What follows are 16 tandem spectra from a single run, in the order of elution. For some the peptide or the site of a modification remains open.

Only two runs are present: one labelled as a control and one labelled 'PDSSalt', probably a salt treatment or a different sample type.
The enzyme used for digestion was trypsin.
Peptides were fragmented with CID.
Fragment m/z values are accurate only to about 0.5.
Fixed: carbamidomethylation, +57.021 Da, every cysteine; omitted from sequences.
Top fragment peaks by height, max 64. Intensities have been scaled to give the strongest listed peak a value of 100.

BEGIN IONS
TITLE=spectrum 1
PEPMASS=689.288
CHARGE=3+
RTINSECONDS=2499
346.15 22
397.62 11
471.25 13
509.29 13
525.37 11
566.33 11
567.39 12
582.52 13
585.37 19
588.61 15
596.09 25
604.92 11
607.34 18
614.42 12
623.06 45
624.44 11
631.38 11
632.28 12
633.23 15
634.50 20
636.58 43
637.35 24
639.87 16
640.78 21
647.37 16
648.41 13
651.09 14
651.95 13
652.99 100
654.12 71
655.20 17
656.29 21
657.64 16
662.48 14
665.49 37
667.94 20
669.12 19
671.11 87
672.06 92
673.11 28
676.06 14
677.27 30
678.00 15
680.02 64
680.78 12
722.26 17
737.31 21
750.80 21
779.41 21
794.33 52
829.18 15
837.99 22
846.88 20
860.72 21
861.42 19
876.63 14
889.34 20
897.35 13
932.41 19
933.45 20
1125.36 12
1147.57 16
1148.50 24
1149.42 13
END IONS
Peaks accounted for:
346.15 y4
509.29 y5 +Y
566.33 y6 +G
623.06 y7 +G
737.31 y9 +GG
794.33 y10 +G
397.62 y10^2+
585.37 y15^2+
837.99 y22^2+
677.27 b10
897.35 b12 +GY
1125.36 b16
636.58 b17^2+ +F
665.49 b18^2+ +G
722.26 b20^2+ +GG
750.80 b21^2+ +G
779.41 b22^2+ +G
860.72 b23^2+ +Y
889.34 b24^2+ +G
Match: GGGGYGGGGGGYGGGGFGGGGGYGGGR
Posterior probability: 0.90

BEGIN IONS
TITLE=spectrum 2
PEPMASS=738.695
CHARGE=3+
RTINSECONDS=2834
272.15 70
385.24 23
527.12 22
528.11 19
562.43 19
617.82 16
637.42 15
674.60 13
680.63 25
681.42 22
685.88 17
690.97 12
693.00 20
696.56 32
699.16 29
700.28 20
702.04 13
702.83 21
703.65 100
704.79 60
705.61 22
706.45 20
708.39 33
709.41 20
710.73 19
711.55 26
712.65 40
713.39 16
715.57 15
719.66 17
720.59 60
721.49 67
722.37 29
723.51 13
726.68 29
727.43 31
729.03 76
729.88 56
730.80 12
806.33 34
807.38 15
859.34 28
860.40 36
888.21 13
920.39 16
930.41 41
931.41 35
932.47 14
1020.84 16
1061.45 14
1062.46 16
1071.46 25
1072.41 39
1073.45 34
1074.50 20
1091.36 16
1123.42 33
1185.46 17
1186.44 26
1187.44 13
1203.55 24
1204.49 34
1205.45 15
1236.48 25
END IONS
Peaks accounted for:
806.33 y7
1091.36 y10 +GNN
1072.41 y20^2+
1123.42 b11
562.43 b11^2+
1020.84 b20^2+
920.39 y8 or b18^2+
807.38 y7 isotope
Match: ANMHELGLGVTGNNPNYGTVR
Posterior probability: 0.65
Other contenders: ANMHELGIGVTGNNPNYGTVR (0.25)
Mass alone cannot separate the I and L versions.

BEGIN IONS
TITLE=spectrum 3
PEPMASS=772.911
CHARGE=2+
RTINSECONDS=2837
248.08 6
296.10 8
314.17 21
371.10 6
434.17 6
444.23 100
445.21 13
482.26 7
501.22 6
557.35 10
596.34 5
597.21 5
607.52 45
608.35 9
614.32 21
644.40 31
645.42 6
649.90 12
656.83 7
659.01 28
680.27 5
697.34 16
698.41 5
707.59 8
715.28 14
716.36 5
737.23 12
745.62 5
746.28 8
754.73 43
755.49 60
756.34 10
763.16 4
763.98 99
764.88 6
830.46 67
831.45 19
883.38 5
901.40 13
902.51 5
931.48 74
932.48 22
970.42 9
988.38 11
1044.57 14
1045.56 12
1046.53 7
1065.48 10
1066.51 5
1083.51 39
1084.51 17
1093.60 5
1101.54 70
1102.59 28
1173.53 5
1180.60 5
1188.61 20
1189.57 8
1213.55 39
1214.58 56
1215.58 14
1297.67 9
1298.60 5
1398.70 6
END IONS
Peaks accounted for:
248.08 y2 +TK
557.35 y5 +LPV
644.40 y6 +S
830.46 y8 +GE
931.48 y9 +T
1044.57 y10 +L
1188.61 y12 +SG
659.01 y13^2+ +Q
501.22 b5
614.32 b6 +L
715.28 b7 +T
901.40 b9 +GE
988.38 b10 +S
1297.67 b13 +LPV
1398.70 b14 +T
649.90 y13-H2O^2+
596.34 b6-H2O
697.34 b7-H2O
883.38 b9-H2O
970.42 b10-H2O
1083.51 b11-H2O
1180.60 b12-H2O
444.23 y4 or b4
1101.54 y11 or b11
763.98 precursor-H2O^2+
645.42 y6 isotope
831.45 y8 isotope
902.51 b9 isotope
932.48 y9 isotope
1189.57 y12 isotope
Match: IDQSGLTGESLPVTK
Posterior probability: 0.95

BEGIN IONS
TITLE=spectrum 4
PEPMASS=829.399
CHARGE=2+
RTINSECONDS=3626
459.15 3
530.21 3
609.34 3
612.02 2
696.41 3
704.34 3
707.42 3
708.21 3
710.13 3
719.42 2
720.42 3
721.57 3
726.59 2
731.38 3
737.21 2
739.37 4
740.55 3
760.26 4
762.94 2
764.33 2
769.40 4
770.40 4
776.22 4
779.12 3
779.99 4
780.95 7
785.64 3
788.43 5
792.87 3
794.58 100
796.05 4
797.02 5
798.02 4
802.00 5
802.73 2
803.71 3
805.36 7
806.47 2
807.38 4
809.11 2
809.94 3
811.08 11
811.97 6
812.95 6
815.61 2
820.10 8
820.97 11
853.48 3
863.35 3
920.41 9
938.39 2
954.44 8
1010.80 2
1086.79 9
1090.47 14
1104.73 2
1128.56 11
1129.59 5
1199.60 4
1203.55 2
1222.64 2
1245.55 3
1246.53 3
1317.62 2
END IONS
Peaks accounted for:
704.34 y6
805.36 y7 +T
1128.56 y10 +PLI
1199.60 y11 +A
459.15 b4
530.21 b5 +A
853.48 b8 +PLI
954.44 b9 +T
609.34 b6-H2O
806.47 y7 isotope
1129.59 y10 isotope
Match: (ac)-SEAEAPLITEEAAER
Posterior probability: 0.90

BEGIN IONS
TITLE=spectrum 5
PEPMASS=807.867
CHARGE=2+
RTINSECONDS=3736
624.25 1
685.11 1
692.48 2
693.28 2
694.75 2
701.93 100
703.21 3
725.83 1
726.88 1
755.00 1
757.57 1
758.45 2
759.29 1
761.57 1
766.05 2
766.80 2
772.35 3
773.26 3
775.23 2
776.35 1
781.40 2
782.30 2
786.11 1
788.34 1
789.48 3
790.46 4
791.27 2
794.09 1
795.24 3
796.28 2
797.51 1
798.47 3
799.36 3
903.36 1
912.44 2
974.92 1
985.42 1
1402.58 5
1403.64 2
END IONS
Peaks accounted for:
1402.58 y12
701.93 y12^2+
703.21 b6
1403.64 y12 isotope
Match: VIPDFMCQGGDFTK
Posterior probability: 0.90

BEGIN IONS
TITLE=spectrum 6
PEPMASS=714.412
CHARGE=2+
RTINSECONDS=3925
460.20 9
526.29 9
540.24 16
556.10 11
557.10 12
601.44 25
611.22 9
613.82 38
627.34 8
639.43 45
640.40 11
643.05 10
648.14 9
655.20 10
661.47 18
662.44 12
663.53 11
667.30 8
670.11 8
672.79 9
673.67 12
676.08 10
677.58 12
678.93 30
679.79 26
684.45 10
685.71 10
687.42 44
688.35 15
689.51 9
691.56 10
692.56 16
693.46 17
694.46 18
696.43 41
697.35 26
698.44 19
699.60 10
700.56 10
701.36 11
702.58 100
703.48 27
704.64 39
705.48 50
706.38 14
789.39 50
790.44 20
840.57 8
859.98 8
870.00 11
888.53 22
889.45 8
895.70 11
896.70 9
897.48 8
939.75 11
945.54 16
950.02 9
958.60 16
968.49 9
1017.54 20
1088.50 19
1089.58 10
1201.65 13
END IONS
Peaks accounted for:
460.20 y4
789.39 y7 +PTM
888.53 y8 +V
1017.54 y9 +E
1088.50 y10 +A
1201.65 y11 +I
601.44 y11^2+
540.24 b5
639.43 b6 +V
968.49 b9 +PTM
705.48 precursor-H2O^2+
640.40 b6 isotope
790.44 y7 isotope
889.45 y8 isotope
1089.58 y10 isotope
Match: ILIAEVPTMAIEK
Posterior probability: 0.99

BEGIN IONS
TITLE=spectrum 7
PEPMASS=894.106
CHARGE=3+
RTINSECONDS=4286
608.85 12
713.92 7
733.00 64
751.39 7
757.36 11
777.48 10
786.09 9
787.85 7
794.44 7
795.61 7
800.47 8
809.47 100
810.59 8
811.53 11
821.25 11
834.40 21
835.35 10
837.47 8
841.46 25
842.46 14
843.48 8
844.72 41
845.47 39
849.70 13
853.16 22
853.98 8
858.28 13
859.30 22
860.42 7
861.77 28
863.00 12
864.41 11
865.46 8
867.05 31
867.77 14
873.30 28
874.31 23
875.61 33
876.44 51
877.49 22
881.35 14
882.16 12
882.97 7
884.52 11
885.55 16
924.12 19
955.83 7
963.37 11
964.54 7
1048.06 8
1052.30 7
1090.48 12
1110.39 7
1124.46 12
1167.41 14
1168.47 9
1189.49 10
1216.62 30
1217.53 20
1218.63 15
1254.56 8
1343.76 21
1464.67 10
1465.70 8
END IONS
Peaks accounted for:
834.40 y7
963.37 y8 +E
1110.39 y9 +F
1167.41 y10 +G
1254.56 y11 +S
1464.67 y13 +PI
733.00 y13^2+
787.85 y21^3+
873.30 b8
1216.62 b11 +PFV
608.85 b11^2+
713.92 b13^2+ +PI
786.09 b15^2+ +SG
859.30 b16^2+ +F
924.12 b17^2+ +E
1189.49 b22^2+
757.36 b14^2+ or b7-NH3
835.35 y7 isotope
964.54 y8 isotope
1168.47 y10 isotope
1217.53 b11 isotope
1465.70 y13 isotope
Match: VGYNPDKVPFVPISGFEGDNMIER
Posterior probability: 0.90

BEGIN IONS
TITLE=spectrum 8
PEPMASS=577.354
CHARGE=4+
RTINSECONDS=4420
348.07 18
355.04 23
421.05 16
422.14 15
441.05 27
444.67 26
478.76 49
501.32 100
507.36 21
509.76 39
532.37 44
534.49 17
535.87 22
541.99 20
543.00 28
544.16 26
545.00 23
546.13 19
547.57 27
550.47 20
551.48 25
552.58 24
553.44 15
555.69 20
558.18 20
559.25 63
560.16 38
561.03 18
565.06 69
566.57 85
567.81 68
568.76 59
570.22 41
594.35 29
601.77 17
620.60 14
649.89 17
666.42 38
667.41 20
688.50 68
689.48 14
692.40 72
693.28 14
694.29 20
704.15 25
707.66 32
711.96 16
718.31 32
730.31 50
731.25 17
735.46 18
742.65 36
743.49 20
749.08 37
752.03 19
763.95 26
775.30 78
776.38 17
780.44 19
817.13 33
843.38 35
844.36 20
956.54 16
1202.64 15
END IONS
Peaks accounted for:
666.42 y6
780.44 y7 +N
694.29 y21^3+
355.04 b4
1202.64 b13
601.77 b13^2+
707.66 b15^2+ +PN
763.95 b16^2+ +I
551.48 y5-H2O
667.41 y6 isotope
Match: LLAGVTIAHGGVIPNINPVLLPK
Posterior probability: 0.60
Other contenders: LLAGVTIAHGGVLPNINPVLLPK (0.25)
Mass alone cannot separate the I and L versions.

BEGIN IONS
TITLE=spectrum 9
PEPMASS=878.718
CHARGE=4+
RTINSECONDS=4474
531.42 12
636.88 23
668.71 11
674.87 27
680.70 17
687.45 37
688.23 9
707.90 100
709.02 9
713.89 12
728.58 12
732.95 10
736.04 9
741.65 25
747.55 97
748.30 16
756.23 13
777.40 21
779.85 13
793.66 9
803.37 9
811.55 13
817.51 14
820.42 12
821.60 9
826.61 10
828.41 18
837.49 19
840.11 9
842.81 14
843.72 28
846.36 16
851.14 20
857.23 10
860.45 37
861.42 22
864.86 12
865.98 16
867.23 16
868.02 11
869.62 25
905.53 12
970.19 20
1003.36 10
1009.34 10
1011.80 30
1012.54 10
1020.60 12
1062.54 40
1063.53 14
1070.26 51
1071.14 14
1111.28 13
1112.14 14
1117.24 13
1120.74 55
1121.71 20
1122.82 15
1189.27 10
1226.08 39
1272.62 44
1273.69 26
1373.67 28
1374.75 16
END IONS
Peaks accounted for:
1062.54 y9
1272.62 y11 +PI
636.88 y11^2+
1373.67 y12 +T
777.40 b7
905.53 b17^2+
970.19 b18^2+ +E
1020.60 b19^2+ +T
1070.26 b20^2+ +V
1120.74 b21^2+ +T
747.55 b21^3+
1226.08 b23^2+ +PI
687.45 y6 or y12^2+
1063.53 y9 isotope
1273.69 y11 isotope
1374.75 y12 isotope
Match: RQPLGPKPGFMVEGTTIETVTPIPYDVVNDLK
Posterior probability: 0.90

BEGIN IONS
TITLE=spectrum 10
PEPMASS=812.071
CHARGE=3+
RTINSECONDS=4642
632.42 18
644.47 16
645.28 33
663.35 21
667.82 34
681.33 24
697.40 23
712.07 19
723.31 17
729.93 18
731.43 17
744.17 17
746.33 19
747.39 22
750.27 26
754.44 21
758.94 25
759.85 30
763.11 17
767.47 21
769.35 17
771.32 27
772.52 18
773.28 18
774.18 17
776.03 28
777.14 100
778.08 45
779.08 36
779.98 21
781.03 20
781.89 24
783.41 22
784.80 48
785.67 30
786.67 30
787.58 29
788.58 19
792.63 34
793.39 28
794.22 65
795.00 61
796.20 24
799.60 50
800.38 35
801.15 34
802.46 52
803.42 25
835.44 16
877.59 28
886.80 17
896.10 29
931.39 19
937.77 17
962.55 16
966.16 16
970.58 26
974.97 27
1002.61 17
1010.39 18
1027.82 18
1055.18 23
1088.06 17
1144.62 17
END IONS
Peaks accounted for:
632.42 y6
747.39 y7 +D
645.28 y12^2+
896.10 y17^2+
974.97 y19^2+ +GT
1088.06 b22^2+
723.31 b8-H2O
Match: EVDAAGTPSFLGVENTVDSDGLLK
Posterior probability: 0.90

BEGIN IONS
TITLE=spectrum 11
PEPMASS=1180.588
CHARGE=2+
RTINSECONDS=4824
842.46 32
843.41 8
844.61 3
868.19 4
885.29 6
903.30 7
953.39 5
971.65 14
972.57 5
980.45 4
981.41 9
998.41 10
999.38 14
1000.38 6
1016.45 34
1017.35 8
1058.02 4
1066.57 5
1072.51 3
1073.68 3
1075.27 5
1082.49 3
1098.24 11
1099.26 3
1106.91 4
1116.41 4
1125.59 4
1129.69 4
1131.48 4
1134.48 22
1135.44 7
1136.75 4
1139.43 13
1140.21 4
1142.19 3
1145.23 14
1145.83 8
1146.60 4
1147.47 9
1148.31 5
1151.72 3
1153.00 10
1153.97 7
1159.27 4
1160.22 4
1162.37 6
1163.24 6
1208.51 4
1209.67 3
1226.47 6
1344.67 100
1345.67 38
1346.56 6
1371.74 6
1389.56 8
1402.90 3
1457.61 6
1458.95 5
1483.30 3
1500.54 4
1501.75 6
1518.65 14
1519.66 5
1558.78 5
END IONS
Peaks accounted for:
842.46 y8
1134.48 y10 +YE
1344.67 y12 +PI
1558.78 y14 +TL
903.30 b8
1016.45 b9 +L
1226.47 b11 +PI
1389.56 b12 +Y
1518.65 b13 +E
953.39 y9-H2O
1116.41 y10-H2O
885.29 b8-H2O
998.41 b9-H2O
999.38 b9-NH3
1208.51 b11-H2O
1500.54 b13-H2O
843.41 y8 isotope
1000.38 b9-NH3 isotope
1017.35 b9 isotope
1135.44 y10 isotope
1209.67 b11-H2O isotope
1345.67 y12 isotope
1519.66 b13 isotope
Match: IDAWNSDTLPIYEPGLDDVVK
Posterior probability: 0.90

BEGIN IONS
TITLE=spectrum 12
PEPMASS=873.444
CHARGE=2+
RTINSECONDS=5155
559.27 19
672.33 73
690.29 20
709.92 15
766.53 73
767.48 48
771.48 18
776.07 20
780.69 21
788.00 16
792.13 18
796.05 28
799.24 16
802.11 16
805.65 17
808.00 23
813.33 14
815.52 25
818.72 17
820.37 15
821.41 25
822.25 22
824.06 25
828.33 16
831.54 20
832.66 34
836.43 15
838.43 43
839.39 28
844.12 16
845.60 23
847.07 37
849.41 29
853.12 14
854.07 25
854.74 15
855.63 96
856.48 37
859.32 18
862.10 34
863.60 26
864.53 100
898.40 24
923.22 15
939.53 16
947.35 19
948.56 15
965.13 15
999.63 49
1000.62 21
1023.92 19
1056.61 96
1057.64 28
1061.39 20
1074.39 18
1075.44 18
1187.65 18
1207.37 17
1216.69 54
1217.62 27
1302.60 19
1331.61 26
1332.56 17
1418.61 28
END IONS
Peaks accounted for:
559.27 y5
672.33 y6 +L
771.48 y7 +V
999.63 y9 +PM
1056.61 y10 +G
1216.69 y11 +C
1331.61 y12 +D
1418.61 y13 +S
709.92 y13^2+
766.53 y14^2+ +L
824.06 y15^2+ +D
690.29 b6
1074.39 b10
1187.65 b11 +L
1302.60 b12 +D
864.53 precursor-H2O^2+
1000.62 y9 isotope
1057.64 y10 isotope
1217.62 y11 isotope
1332.56 y12 isotope
Match: VDLSDCGPMVLDALLK
Posterior probability: 0.99

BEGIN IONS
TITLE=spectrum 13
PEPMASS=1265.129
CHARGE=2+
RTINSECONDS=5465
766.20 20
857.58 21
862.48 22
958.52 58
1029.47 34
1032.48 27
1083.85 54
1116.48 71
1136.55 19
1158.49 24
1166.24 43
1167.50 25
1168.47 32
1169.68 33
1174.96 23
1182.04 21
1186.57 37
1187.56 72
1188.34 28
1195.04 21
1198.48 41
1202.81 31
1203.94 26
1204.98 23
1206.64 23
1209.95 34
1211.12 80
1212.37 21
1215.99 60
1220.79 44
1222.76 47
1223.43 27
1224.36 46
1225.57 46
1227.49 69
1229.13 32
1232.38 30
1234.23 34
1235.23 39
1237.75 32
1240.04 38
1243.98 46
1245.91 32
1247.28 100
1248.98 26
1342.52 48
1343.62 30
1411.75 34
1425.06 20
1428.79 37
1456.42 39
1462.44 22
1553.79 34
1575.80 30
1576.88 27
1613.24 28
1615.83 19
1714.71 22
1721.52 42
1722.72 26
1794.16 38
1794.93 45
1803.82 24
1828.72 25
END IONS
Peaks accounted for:
857.58 y9
958.52 y10 +T
1029.47 y11 +A
1116.48 y12 +S
1187.56 y13 +A
1428.79 y15 +QL
1575.80 y16 +F
1803.82 y18 +DL
1342.52 b12
1553.79 b15-H2O
1343.62 b12 isotope
1576.88 y16 isotope
Match: YAGVTYADLFQLASATAVEEAGGPK
Posterior probability: 0.90

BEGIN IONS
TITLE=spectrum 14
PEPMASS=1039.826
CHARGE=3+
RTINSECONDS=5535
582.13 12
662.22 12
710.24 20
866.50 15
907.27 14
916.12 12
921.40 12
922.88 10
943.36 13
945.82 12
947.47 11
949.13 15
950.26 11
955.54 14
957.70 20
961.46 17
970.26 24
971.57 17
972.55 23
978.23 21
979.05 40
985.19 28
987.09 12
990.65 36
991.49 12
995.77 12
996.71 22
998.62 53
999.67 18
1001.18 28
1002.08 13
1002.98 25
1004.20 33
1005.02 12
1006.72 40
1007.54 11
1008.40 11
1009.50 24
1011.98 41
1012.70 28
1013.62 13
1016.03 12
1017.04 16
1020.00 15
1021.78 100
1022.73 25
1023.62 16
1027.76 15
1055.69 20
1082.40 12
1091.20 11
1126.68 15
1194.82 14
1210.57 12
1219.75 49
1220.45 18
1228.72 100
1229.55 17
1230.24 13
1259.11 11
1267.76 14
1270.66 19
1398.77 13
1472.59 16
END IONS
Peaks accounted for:
582.13 y4
710.24 y5 +Q
961.46 y17^2+
1082.40 y20^2+ +GLA
1228.72 y23^2+ +PPV
662.22 b6
955.54 b9 +PPV
1012.70 b10 +G
1398.77 b27^2+
1219.75 y23-H2O^2+
916.12 b18-H2O^2+
1472.59 y27^2+ or b28^2+
1013.62 b10 isotope
Match: SSVCDIPPVGLAMSSTFVGNSTSIQEMFR
Posterior probability: 0.90

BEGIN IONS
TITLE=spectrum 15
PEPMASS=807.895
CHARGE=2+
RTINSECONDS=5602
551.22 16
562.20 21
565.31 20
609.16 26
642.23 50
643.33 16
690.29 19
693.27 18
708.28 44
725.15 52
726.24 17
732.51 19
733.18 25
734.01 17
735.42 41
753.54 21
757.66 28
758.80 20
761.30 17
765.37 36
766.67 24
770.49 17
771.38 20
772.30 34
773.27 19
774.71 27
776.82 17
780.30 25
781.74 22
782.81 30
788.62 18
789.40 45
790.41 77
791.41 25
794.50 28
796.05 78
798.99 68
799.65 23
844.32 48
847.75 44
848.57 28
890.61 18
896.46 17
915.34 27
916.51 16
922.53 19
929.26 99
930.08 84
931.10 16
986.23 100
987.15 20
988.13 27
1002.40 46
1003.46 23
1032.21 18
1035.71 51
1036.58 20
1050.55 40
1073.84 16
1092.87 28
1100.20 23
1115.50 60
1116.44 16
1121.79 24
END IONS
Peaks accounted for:
844.32 y6
915.34 y7 +A
1002.40 y8 +S
1115.50 y9 +I
771.38 b8
551.22 y4-NH3
798.99 precursor-H2O^2+
916.51 y7 isotope
1003.46 y8 isotope
1116.44 y9 isotope
Match: SLGEIISAFEFMDR
Posterior probability: 0.45
Other contenders: SLGEILSAFEFMDR (0.45)
Mass alone cannot separate the I and L versions.

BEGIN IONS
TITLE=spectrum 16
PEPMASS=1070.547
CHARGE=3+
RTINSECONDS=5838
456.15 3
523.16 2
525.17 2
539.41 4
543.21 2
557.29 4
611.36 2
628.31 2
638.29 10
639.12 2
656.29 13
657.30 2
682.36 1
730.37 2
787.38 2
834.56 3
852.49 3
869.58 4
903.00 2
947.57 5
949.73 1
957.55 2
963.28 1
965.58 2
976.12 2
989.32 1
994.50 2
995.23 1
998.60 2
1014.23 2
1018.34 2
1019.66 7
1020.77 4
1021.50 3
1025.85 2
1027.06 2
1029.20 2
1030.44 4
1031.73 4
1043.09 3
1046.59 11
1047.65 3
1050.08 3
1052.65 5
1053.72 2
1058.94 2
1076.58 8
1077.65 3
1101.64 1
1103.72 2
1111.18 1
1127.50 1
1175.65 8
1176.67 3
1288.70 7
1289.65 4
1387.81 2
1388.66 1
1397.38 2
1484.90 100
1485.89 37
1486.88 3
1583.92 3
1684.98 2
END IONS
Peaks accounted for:
787.38 y7
957.55 y9 +GL
1046.59 b10
869.58 b16^2+
947.57 b18^2+ +VG
1288.70 b12-H2O
1047.65 b10 isotope
Match: LSDNCTGLQGFLVFNAVGGGTGSGLGSLLLER
Posterior probability: 0.90